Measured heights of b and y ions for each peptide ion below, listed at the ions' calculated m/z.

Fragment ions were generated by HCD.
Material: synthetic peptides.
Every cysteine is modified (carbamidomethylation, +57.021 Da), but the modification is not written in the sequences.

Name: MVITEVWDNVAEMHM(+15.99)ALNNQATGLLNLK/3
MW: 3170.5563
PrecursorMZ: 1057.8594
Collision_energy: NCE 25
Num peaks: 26
147.113 4 y1
231.116 100 b2
260.197 4 y2
344.200 31 b3
374.240 15 y3
445.248 15 b4
487.324 4 y4
574.291 31 b5
673.359 23 b6
758.477 12 y7
827.441 8 y15^2
829.514 8 y8
892.961 4 y16^2
957.482 19 y17^2
993.001 23 y18^2
1042.535 8 y19^2
1099.556 31 y20^2
1157.070 38 y21^2
1185.659 12 y11
1187.577 8 b10
1250.110 77 y22^2
1299.644 42 y23^2
1364.165 27 y24^2
1387.656 8 b12
1414.689 23 y25^2
1471.231 12 y26^2

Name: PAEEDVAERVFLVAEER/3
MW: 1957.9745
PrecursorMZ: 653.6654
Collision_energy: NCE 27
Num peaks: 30
169.097 36 b2
175.119 6 y1
298.140 16 b3
304.162 18 y2
427.182 8 b4
433.204 2 y3
499.233 6 b9^2
504.241 7 y4
542.209 10 b5
548.767 9 b10^2
559.819 5 y9^2
603.310 10 y5
622.301 11 b11^2
624.341 5 y10^2
641.278 3 b6
659.859 18 y11^2
678.843 10 b12^2
709.394 29 y12^2
712.315 1 b7
716.394 8 y6
728.378 4 b13^2
763.896 3 b14^2
766.907 26 y13^2
828.417 2 b15^2
831.428 35 y14^2
863.462 4 y7
895.950 100 y15^2
931.468 83 y16^2
962.531 2 y8
1096.527 1 b10

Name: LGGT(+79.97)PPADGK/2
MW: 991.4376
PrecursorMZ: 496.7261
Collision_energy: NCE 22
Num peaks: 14
147.113 1 y1
171.113 8 b2
204.134 21 y2
228.134 5 b3
319.161 3 y3
409.148 35 b4
411.673 4 y8^2
440.184 16 y9^2
487.251 5 y5
584.304 100 y6
765.318 2 y7
789.318 16 b8
822.339 10 y8
879.361 26 y9

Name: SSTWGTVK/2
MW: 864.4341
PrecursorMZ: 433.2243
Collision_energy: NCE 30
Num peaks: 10
147.113 24 y1
175.071 34 b2
246.181 14 y2
295.668 6 y5^2
346.192 9 y6^2
347.229 12 y3
404.250 78 y4
590.330 100 y5
691.377 96 y6
778.409 24 y7

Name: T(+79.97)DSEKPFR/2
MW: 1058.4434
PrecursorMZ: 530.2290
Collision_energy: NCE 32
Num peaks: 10
175.119 20 y1
274.171 2 y4^2
338.692 4 y5^2
382.208 38 y6^2
419.240 100 y3
439.722 12 y7^2
547.335 33 y4
676.378 27 y5
763.410 17 y6
878.437 7 y7

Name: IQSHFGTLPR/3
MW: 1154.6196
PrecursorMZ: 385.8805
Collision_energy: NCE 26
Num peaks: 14
175.119 12 y1
242.150 5 b2
272.172 56 y2
385.256 26 y3
414.230 50 y7^2
457.746 44 y8^2
466.241 5 b4
486.303 15 y4
521.775 36 y9^2
543.325 98 y5
690.393 100 y6
771.378 3 b7
827.452 15 y7
914.484 3 y8